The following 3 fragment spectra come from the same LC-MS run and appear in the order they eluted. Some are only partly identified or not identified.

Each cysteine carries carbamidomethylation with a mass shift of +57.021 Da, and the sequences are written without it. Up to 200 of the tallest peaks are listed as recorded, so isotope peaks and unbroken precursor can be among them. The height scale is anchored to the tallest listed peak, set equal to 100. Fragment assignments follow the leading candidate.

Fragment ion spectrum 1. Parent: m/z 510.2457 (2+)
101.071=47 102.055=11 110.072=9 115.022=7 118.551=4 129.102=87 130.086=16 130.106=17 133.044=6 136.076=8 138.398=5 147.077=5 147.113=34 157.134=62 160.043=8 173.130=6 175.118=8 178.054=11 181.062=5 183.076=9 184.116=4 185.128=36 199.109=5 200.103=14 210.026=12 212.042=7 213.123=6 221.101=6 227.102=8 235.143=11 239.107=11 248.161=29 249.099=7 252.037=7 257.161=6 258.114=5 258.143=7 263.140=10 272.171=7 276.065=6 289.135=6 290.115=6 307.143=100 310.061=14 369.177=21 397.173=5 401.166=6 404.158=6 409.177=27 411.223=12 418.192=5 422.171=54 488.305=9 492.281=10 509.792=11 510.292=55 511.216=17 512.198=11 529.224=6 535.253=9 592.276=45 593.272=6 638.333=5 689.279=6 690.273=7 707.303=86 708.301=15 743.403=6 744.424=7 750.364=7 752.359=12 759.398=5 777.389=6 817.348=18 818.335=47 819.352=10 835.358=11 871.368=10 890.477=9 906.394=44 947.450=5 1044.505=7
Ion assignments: 101.071 immonium Q | 129.102 y1-H2O | 130.086 y1-NH3 | 130.106 y1-H2O isotope | 133.044 immonium C(cam) | 147.113 y1 | 157.134 a2 | 185.128 b2 | 200.103 int. AQ | 276.065 int. DC | 289.135 y2-H2O | 290.115 y2-NH3 | 307.143 y2 | 401.166 int. N[+0.9840]GID | 404.158 y3-H2O | 409.177 y7-H2O++ | 422.171 y3 | 535.253 y4 | 592.276 y5 | 690.273 y6-NH3 | 707.303 y6 | 708.301 y6 isotope | 817.348 y7-H2O | 818.335 y7-NH3 | 835.358 y7 | 906.394 y8
Possible identities: {"IAQN[+0.9840]GIDCK": 0.99}
Modifications: deamidation on N4; Monoisotopic mass: 1018.4753 Da; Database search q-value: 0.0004

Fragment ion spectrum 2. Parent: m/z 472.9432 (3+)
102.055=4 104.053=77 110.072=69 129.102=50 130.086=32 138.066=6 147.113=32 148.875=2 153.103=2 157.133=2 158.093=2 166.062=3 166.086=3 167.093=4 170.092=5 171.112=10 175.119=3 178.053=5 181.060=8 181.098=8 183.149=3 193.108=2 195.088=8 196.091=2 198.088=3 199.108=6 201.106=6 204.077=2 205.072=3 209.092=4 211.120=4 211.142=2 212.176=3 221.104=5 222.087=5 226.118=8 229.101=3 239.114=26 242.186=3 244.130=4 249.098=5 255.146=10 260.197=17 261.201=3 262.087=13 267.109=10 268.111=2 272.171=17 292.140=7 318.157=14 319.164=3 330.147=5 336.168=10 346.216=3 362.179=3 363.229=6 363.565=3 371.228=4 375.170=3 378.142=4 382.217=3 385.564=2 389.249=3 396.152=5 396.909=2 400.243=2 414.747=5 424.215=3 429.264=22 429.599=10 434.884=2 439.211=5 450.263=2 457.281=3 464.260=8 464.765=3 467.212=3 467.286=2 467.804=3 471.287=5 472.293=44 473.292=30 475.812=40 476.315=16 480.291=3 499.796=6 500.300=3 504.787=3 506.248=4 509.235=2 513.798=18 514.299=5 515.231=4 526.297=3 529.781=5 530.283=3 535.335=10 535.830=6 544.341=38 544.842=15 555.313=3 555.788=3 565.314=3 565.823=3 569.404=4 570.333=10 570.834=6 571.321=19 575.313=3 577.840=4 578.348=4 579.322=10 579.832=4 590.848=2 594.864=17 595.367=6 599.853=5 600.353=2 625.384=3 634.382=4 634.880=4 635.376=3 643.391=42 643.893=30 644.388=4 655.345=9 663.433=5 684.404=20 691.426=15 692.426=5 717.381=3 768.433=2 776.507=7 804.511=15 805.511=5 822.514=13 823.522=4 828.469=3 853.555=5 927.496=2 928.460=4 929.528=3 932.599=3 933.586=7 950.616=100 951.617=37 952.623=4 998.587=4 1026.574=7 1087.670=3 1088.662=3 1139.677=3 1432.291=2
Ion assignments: 104.053 immonium M | 110.072 immonium H | 129.102 y1-H2O | 130.086 y1-NH3 | 147.113 y1 | 171.112 int. PT-CO | 181.098 int. PT-H2O | 183.149 int. PL-CO | 199.108 int. PT | 201.106 a2 | 211.120 int. TH-CO | 211.142 int. PL | 221.104 int. TH-H2O | 226.118 int. PQ | 229.101 b2 | 239.114 int. TH | 242.186 y2-H2O | 260.197 y2 | 261.201 y2 isotope | 318.157 int. PTH-H2O | 330.147 b3 | 336.168 int. PTH | 363.229 y9+++ | 363.565 y9+++ isotope | 382.217 int. PQR | 396.909 y10+++ | 429.264 y11+++ | 429.599 y11+++ isotope | 439.211 a4 | 467.212 b4 | 475.812 y8++ | 476.315 y8++ isotope | 529.781 b9++ | 530.283 b9++ isotope | 535.830 y9-NH3++ | 544.341 y9++ | 544.842 y9++ isotope | 569.404 y5 | 579.322 b10++ | 594.864 y10++ | 595.367 y10++ isotope | 634.382 y11-H2O++ | 634.880 y11-H2O++ isotope | 635.376 y11-H2O++ 2nd isotope | 643.391 y11++ | 643.893 y11++ isotope | 691.426 int. PQRPLV | 692.426 int. PQRPLV isotope | 717.381 int. PTHPQR | 853.555 y7 | 933.586 y8-NH3 | 950.616 y8 | 951.617 y8 isotope | 952.623 y8 2nd isotope | 1087.670 y9
Possible identities: {"MPTHPQRPLVLK": 0.99}
Modifications: none; Monoisotopic mass: 1415.8071 Da; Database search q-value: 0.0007

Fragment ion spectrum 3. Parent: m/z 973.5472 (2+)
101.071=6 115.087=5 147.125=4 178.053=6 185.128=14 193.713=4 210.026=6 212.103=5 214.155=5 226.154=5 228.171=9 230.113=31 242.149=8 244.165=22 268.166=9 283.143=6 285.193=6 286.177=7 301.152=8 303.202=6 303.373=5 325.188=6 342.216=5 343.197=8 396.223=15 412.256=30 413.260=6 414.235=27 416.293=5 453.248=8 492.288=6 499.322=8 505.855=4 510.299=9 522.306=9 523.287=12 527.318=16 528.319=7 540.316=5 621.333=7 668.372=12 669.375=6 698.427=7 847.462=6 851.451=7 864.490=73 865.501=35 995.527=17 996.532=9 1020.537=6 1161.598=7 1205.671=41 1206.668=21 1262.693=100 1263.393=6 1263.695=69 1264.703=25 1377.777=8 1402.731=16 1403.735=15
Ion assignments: 101.071 immonium Q | 185.128 b2 | 212.103 int. TQ-H2O | 214.155 int. QL-CO | 226.154 y2-H2O | 230.113 int. TQ | 242.149 int. QL | 244.165 y2 | 268.166 b3-H2O | 286.177 b3 | 301.152 int. ATQ | 325.188 int. PVQ | 343.197 int. TQL | 396.223 b4-H2O | 412.256 y4 | 413.260 y4 isotope | 414.235 b4 | 453.248 int. PVQQ | 499.322 a5 | 523.287 y5-NH3 | 527.318 b5 | 528.319 b5 isotope | 540.316 y5 | 621.333 int. PVQQPA | 668.372 y6 | 669.375 y6 isotope | 847.462 y8-NH3 | 864.490 y8 | 865.501 y8 isotope | 995.527 y9 | 996.532 y9 isotope | 1205.671 y11 | 1206.668 y11 isotope | 1262.693 y12 | 1263.695 y12 isotope | 1264.703 y12 2nd isotope
Possible identities: {"LATQLRGPLMPVQQPAPK with an M+1 precursor": 0.70, "LATQ[+0.9840]LRGPLMPVQQPAPK": 0.20}

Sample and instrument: Proteolysis: trypsin. The measurements used Q Exactive as the mass spectrometer and HCD for fragmentation.